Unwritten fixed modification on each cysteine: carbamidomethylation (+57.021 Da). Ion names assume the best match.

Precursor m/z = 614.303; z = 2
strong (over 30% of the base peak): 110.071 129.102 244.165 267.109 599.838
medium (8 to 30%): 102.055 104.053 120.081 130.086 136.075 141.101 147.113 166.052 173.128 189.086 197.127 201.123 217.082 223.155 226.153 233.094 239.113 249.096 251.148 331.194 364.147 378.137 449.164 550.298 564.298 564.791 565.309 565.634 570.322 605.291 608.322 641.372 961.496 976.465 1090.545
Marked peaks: y1+ (147.113), y2+ (244.165), y3+ (331.194), y8+ (961.496), y9+ (1090.545), b2+ (267.109), y1-H2O+ (129.102), y1-NH3+ (130.086), y2-H2O+ (226.153), b2-H2O+ (249.096), b3-H2O+ (378.137), a2+ (239.113), internal TS (189.086), immonium E (102.055), immonium H (110.071)
Assignment: HEEWLTTSPK (prob. 99%)
PTMs: none; Elemental formula: C55H82N14O18; Calculated mass: 1226.5932 Da; Bonds covered: 5 of 9; Protein match: Calmodulin-binding transcription activator 1 (CAMTA1, Q9Y6Y1); Position in protein: 90-99; Order not shown by the fragments: E3-T7

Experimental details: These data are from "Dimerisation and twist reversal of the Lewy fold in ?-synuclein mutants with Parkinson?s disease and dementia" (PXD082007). Sample origin: Homo sapiens. Conditions of this sample: material: brain; extract: sarkosyl-insoluble fraction; method: label-free LC-MS/MS, Q Exactive Plus. Proteolytic enzyme: trypsin. Precursor fragmentation: HCD.